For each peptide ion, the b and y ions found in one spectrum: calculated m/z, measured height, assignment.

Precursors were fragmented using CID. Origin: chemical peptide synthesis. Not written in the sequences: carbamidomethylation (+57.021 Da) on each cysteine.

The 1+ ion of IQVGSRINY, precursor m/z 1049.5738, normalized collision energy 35
296.124 1 y2+
341.218 5 b3+
398.240 3 b4+
409.208 3 y3+
485.272 3 b5+
565.309 10 y4+
641.373 88 b6+
652.341 7 y5+
709.363 28 y6+
754.457 23 b7+
808.431 24 y7+
868.500 100 b8+
936.490 8 y8+

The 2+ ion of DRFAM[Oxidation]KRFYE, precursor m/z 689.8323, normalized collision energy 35
272.135 3 b2+
311.124 2 y2+
319.142 1 b5++
371.698 1 y5++
383.189 1 b6++
419.204 1 b3+
445.215 3 y6++
458.192 2 y3+
461.240 6 b7++
480.734 1 y7++
490.241 4 b4+
534.774 5 b8++
554.268 2 y8++
614.293 6 y4+
616.306 21 b9++
632.319 100 y9++
637.276 4 b5+
742.388 3 y5+
765.371 2 b6+
889.424 1 y6+
921.472 1 b7+
960.461 2 y7+
1068.541 1 b8+
1107.529 6 y8+
1231.604 1 b9+

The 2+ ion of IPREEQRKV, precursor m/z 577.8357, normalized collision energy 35
211.144 1 b2+
246.181 2 y2+
367.245 2 b3+
402.282 1 y3+
455.249 21 b7++
472.767 13 y7++
496.288 6 b4+
519.296 100 b8++
521.294 7 y8++
530.341 28 y4+
625.330 25 b5+
659.383 6 y5+
753.389 2 b6+
788.426 7 y6+
909.490 1 b7+
944.527 1 y7+
1041.580 1 y8+

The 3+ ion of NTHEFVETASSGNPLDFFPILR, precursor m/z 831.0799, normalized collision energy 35
241.603 1 b4++
288.203 4 y2+
315.138 1 b5++
323.208 1 y5++
353.157 1 b3+
401.287 2 y3+
429.193 1 b7++
454.255 1 y7++
479.717 1 b8++
482.199 2 b4+
498.340 100 y4+
515.235 3 b9++
558.751 4 b10++
559.324 41 y9++
602.267 2 b11++
616.345 13 y10++
629.268 3 b5+
645.408 67 y5+
687.800 39 b13++
688.372 39 y12++
728.336 12 b6+
731.888 6 y13++
736.326 4 b14++
767.407 5 y14++
792.477 57 y6+
792.868 57 b15++
850.382 27 b16++
857.379 10 b7+
882.452 5 y16++
907.504 41 y7+
923.916 55 b17++
931.986 1 y17++
958.427 6 b8+
997.450 93 b18++
1005.520 1 y18++
1020.588 9 y8+
1029.464 11 b9+
1045.976 1 b19++
1102.518 16 b20++
1116.496 9 b10+
1117.641 61 y9+
1138.571 2 y20++
1159.060 22 b21++
1189.095 1 y21++
1203.528 2 b11+
1231.683 7 y10+
1260.549 3 b12+
1288.705 7 y11+
1374.592 22 b13+
1375.737 17 y12+
1462.769 3 y13+
1533.806 1 y14+
1584.729 1 b15+
1699.756 1 b16+
1846.824 1 b17+